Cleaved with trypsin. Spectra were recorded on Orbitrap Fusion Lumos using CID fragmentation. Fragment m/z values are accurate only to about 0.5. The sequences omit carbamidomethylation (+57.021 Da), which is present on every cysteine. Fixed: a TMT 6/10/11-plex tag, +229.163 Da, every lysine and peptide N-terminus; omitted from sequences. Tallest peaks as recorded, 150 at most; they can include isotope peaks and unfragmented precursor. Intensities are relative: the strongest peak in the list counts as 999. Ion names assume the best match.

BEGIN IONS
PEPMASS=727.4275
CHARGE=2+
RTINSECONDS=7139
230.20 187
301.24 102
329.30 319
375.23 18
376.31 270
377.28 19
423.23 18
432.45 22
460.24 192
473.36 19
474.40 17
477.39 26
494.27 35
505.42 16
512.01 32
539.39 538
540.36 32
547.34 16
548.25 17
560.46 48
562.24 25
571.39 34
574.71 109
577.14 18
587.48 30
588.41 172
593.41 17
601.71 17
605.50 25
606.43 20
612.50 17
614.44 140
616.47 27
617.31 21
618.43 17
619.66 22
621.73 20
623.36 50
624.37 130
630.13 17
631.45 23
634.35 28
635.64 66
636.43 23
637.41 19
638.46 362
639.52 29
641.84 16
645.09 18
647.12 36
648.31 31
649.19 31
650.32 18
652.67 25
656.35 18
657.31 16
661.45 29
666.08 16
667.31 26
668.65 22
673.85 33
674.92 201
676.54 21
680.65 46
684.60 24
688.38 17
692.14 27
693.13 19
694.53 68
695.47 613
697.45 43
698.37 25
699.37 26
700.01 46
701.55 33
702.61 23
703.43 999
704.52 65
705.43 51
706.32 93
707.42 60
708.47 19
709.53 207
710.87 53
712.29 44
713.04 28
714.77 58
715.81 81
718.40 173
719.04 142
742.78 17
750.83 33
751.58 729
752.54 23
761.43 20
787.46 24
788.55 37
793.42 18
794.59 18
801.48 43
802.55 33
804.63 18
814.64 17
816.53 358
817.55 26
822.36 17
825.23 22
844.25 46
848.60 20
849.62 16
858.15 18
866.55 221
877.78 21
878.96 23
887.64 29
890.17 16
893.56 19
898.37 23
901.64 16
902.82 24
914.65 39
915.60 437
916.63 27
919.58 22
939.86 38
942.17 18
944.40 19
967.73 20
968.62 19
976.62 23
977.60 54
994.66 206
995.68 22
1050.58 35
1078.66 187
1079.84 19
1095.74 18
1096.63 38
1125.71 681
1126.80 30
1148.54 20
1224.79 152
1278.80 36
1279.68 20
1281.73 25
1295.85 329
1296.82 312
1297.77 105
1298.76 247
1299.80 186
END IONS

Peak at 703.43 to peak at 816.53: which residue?
With a residue mass of 113.08, leucine or isoleucine (L/I) matches the gap of 113.10.

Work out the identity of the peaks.
376.31 = y1 +K, 539.39 = y2 +Y, 638.46 = y3 +V, 751.58 = y4 +I, 866.55 = y5 +D, 994.66 = y6 +Q, 1125.71 = y7 +M, 329.30 = b1 +V, 460.24 = b2 +M, 588.41 = b3 +Q, 703.43 = b4 +D, 816.53 = b5 +I, 915.60 = b6 +V, 1078.66 = b7 +Y, 976.62 = y6-H2O, 977.60 = y6-NH3, 571.39 = b3-NH3, 301.24 = a1, 560.46 = a3, 788.55 = a5, 718.40 = p-H2O^2+, 377.28 = y1 13C, 540.36 = y2 13C, 639.52 = y3 13C, 704.52 = b4 13C, 752.54 = y4 13C, 817.55 = b5 13C, 916.63 = b6 13C, 995.68 = y6 13C, 1079.84 = b7 13C, 1126.80 = y7 13C

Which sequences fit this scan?
VMQDIVYK (0.99)

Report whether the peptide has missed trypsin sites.
None were missed.